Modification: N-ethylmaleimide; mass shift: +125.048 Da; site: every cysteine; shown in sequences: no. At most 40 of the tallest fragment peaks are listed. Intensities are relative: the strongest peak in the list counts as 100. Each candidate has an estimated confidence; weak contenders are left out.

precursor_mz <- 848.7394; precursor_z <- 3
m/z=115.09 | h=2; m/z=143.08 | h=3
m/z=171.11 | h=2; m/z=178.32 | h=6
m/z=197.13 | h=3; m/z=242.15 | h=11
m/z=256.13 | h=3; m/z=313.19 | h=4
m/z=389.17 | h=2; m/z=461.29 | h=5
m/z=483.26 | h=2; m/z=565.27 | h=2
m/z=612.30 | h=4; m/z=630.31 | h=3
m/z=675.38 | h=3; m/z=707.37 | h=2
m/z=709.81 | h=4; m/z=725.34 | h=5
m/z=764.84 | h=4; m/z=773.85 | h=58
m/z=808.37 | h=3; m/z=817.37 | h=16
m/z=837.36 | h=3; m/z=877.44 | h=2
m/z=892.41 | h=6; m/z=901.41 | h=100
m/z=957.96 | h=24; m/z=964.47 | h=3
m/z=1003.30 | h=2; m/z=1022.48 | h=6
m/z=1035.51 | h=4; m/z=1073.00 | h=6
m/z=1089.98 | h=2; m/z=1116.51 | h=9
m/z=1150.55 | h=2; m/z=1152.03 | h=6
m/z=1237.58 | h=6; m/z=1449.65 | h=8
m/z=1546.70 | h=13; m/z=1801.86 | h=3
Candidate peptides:
#1 AAVASTELPASPPDSDASSDVDSARK, very high, 99%
Modified residues: none | Formula: C104H170N30O44 | Theoretical neutral mass: 2543.1987 Da | Error: -0.9 ppm | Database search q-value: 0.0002 | Measured neutral mass: 2543.196 Da
Ions assigned:
y4	461.29
y6	675.38
y8	877.44
y9	964.47
y10	1035.51
y11	1150.55
y12	1237.58
y14	1449.65
y14^2+	725.34
y15	1546.70
y15^2+	773.85
y16^2+	817.37
y18	1801.86
y18^2+	901.41
y19^2+	957.96
y20^2+	1022.48
y21^2+	1073.00
y22^2+	1116.51
y23^2+	1152.03
b2	143.08
b3	242.15
b4	313.19
b7	630.31
y15-18^2+	764.84
y16-18^2+	808.37
y18-18^2+	892.41
b6-18	483.26
b7-18	612.30
a2	115.09
internal AV	171.11
internal PAS	256.13
internal ASTE	389.17

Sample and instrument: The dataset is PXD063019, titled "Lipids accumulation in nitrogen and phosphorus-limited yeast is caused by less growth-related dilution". Species in the dataset: Yarrowia lipolytica and Rhodotorula toruloides. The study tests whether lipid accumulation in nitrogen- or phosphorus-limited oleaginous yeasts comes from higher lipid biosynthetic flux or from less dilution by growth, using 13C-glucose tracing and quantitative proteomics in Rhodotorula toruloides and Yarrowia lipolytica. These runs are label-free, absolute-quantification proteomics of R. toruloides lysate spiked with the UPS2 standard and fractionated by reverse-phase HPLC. Sample conditions: strain: IFO0880; material: cells; method: label-free data-dependent acquisition, Orbitrap Fusion Lumos. The sample was digested using trypsin. For these spectra the fragmentation method was HCD.